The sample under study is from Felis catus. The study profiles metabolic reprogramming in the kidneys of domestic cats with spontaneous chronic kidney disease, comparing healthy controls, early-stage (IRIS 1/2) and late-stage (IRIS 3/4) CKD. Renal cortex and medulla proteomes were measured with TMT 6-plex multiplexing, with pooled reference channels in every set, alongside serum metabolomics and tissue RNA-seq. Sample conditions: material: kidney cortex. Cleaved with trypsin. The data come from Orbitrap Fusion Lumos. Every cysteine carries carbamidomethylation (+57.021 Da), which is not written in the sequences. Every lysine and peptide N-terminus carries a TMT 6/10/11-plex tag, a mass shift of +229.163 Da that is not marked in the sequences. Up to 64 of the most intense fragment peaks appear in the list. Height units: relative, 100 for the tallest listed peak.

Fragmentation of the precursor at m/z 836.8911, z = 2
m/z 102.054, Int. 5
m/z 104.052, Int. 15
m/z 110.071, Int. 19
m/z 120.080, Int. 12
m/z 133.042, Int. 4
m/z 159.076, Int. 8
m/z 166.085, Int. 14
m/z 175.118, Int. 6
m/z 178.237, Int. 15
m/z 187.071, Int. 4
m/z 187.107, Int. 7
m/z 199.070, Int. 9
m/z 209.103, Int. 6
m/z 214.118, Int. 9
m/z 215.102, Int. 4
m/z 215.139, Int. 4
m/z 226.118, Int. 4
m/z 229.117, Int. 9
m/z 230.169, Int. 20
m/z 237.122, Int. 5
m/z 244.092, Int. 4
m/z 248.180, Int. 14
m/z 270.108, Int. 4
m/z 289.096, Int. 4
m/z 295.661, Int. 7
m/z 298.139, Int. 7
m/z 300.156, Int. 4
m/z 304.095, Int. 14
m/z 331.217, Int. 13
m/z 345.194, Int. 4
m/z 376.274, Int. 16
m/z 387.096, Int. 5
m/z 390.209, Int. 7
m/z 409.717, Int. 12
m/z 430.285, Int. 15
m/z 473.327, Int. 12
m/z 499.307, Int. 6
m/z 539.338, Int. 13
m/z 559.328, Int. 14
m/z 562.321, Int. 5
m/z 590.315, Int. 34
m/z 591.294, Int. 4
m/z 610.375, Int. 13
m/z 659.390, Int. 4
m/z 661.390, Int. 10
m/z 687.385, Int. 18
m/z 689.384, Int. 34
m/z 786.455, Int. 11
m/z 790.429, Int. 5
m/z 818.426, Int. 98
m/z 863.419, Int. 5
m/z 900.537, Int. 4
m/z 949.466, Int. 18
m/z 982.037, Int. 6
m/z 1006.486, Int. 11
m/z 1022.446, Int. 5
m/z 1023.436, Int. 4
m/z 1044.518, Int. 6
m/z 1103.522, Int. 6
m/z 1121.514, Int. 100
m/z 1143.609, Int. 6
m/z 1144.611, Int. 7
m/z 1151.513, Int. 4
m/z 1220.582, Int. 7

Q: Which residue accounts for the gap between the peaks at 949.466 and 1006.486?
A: The observed gap, 57.020, agrees with the residue mass of glycine (G), 57.021.

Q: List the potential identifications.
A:
* TVCVEMGDVESAF [99%]

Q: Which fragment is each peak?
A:
| m/z | ion |
|---|---|
| 102.054 | Imm-E |
| 104.052 | Imm-M |
| 120.080 | Imm-F |
| 133.042 | Imm-C(cam) |
| 159.076 | SA internal |
| 166.085 | y1 |
| 187.107 | DV-CO internal |
| 215.102 | DV internal |
| 229.117 | VE internal |
| 230.169 | cleaved tag |
| 237.122 | y2 |
| 304.095 | MGD internal |
| 331.217 | b1 |
| 430.285 | b2 |
| 562.321 | a3 |
| 590.315 | b3 |
| 661.390 | a4 |
| 689.384 | b4 |
| 790.429 | a5 |
| 818.426 | b5 |
| 949.466 | b6 |
| 1006.486 | b7 |
| 1121.514 | b8 |
| 1220.582 | b9 |
Looks chimeric with: TLDQVLEDVDQCCQALSQR [z=3] - y1 175.118, y3 390.209, b3 559.328, b4 687.385, b5 786.455, y8 1022.446, b8 1143.609